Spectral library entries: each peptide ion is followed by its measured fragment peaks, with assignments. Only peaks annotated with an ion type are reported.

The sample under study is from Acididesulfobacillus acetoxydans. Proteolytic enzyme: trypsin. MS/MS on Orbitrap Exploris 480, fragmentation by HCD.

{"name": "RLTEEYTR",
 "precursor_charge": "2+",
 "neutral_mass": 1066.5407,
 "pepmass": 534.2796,
 "mzs": [112.088, 136.076, 157.109, 158.093, 175.120, 259.140, 439.229, 500.282, 525.275, 525.765, 568.276, 629.335, 792.399, 798.365, 865.443, 893.436, 911.452],
 "intensities": [0.07, 0.14, 0.10, 0.09, 0.43, 0.08, 0.13, 0.12, 0.16, 1.00, 0.11, 0.30, 0.12, 0.14, 0.08, 0.14, 0.23],
 "ion": ["immonium R-17", "immonium Y", "y(1)-18", "y(1)-17", "y(1)", "y(2)-17", "y(3)", "b(4)", "precursor-18^2+", "precursor-17^2+", "y(4)", "b(5)", "b(6)", "y(6)", "a(7)", "b(7)", "y(7)"]}
Assignment confidence: 99%

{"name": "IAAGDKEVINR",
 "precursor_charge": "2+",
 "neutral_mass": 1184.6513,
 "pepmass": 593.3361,
 "mzs": [157.136, 175.121, 185.129, 289.167, 315.135, 379.735, 402.252, 465.760, 492.772, 501.273, 536.793, 584.332, 584.821, 630.362, 758.464, 873.493, 930.509, 1001.543, 1072.596],
 "intensities": [0.19, 0.13, 0.31, 0.07, 0.07, 0.06, 0.10, 0.17, 0.07, 0.80, 1.00, 0.17, 0.09, 0.27, 0.20, 0.12, 0.26, 0.42, 0.10],
 "ion": ["a(2)", "y(1)", "b(2)", "y(2)", "internal-AAGD", "y(6)^2+", "y(3)", "y(8)^2+", "y(9)-17^2+", "y(9)^2+", "y(10)^2+", "precursor-18^2+", "precursor-17^2+", "y(5)", "y(6)", "y(7)", "y(8)", "y(9)", "y(10)"]}
Assignment confidence: 99%

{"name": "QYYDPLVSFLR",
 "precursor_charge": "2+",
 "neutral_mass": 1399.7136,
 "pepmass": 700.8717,
 "mzs": [101.072, 120.082, 136.076, 175.120, 183.151, 211.146, 264.136, 274.121, 279.100, 288.204, 292.129, 326.175, 416.261, 435.269, 437.184, 438.169, 455.192, 522.307, 552.211, 553.206, 621.378, 650.251, 691.864, 734.455, 831.513, 946.544, 1109.606, 1272.650],
 "intensities": [0.07, 0.08, 0.35, 0.07, 0.06, 0.05, 0.19, 0.11, 0.13, 0.03, 0.09, 0.03, 0.13, 0.02, 0.05, 0.06, 0.03, 0.20, 0.24, 0.08, 0.17, 0.05, 0.31, 0.06, 1.00, 0.19, 0.32, 0.04],
 "ion": ["a(1)", "immonium F", "immonium Y", "y(1)", "internal-PL-28", "internal-PL", "a(2)", "b(2)-18", "internal-YD", "y(2)", "b(2)", "internal-DPL", "y(7)^2+", "y(3)", "b(3)-18", "b(3)-17", "b(3)", "y(4)", "b(4)-18", "b(4)-17", "y(5)", "b(5)-17", "precursor-18^2+", "y(6)", "y(7)", "y(8)", "y(9)", "y(10)"]}
Assignment confidence: 99%

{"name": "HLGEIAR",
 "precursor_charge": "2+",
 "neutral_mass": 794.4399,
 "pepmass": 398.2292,
 "mzs": [102.055, 110.072, 112.088, 143.119, 158.093, 171.114, 175.120, 185.130, 223.156, 229.132, 246.158, 251.152, 290.163, 300.156, 342.216, 359.241, 389.222, 437.217, 488.291, 528.279, 545.307, 550.296, 621.337, 658.392],
 "intensities": [0.02, 1.00, 0.02, 0.07, 0.03, 0.02, 0.14, 0.02, 0.46, 0.04, 0.02, 0.28, 0.02, 0.04, 0.02, 0.06, 0.04, 0.02, 0.02, 0.02, 0.93, 0.03, 0.02, 0.67],
 "ion": ["immonium E", "immonium H", "immonium R-17", "internal-LG-28", "y(1)-17", "internal-LG", "y(1)", "internal-IA", "a(2)", "y(2)-17", "y(2)", "b(2)", "b(3)-18", "internal-LGE", "y(3)-17", "y(3)", "precursor-18^2+", "b(4)", "y(4)", "y(5)-17", "y(5)", "b(5)", "b(6)", "y(6)"]}
Assignment confidence: 99%

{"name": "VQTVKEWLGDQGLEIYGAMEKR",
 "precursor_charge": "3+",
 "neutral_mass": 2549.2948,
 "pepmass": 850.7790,
 "mzs": [101.072, 136.077, 175.120, 211.110, 228.135, 303.218, 311.174, 329.184, 410.242, 427.715, 563.300, 634.332, 662.334, 671.346, 685.392, 689.355, 691.363, 783.889, 792.418, 845.107, 854.424, 871.468, 967.501, 984.561, 1062.042, 1096.556, 1111.571, 1156.598, 1162.095, 1209.631, 1210.639, 1266.664],
 "intensities": [0.08, 0.10, 0.16, 0.09, 0.40, 0.14, 0.13, 0.17, 0.08, 0.13, 0.07, 0.20, 0.11, 0.26, 0.09, 0.08, 0.52, 0.13, 0.14, 0.17, 1.00, 0.10, 0.43, 0.15, 0.18, 0.50, 0.07, 0.12, 0.20, 0.08, 0.09, 0.17],
 "ion": ["immonium Q", "immonium Y", "y(1)", "b(2)-17", "b(2)", "y(2)", "b(3)-18", "b(3)", "b(4)-18", "y(7)^2+", "y(4)", "y(5)", "b(12)-18^2+", "b(12)^2+", "b(6)", "y(12)-17^2+", "y(6)", "y(14)^2+", "b(14)^2+", "precursor-17^3+", "y(7)", "b(7)", "y(8)", "b(8)", "y(18)^2+", "y(9)", "y(19)^2+", "b(10)", "y(20)^2+", "y(10)", "y(10) M+1", "y(11)"]}
Assignment confidence: 99%

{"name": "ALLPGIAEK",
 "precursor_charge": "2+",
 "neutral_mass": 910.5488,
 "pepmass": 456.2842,
 "mzs": [102.055, 129.103, 130.087, 147.114, 155.083, 157.134, 185.129, 258.146, 268.167, 276.158, 298.214, 307.681, 339.205, 347.194, 364.226, 452.287, 460.280, 468.248, 517.300, 596.342, 614.354, 709.429, 727.439],
 "intensities": [0.02, 0.08, 0.02, 0.05, 0.06, 0.44, 0.54, 0.02, 0.10, 0.02, 0.06, 0.27, 0.09, 0.10, 0.05, 0.01, 0.03, 0.10, 0.10, 0.05, 1.00, 0.01, 0.25],
 "ion": ["immonium E", "y(1)-18", "y(1)-17", "y(1)", "internal-PG", "a(2)", "b(2)", "y(2)-18", "internal-LPG", "y(2)", "b(3)", "y(6)^2+", "internal-PGIA", "y(3)", "y(7)^2+", "b(5)", "y(4)", "internal-PGIAE", "y(5)", "y(6)-18", "y(6)", "y(7)-18", "y(7)"]}
Assignment confidence: 99%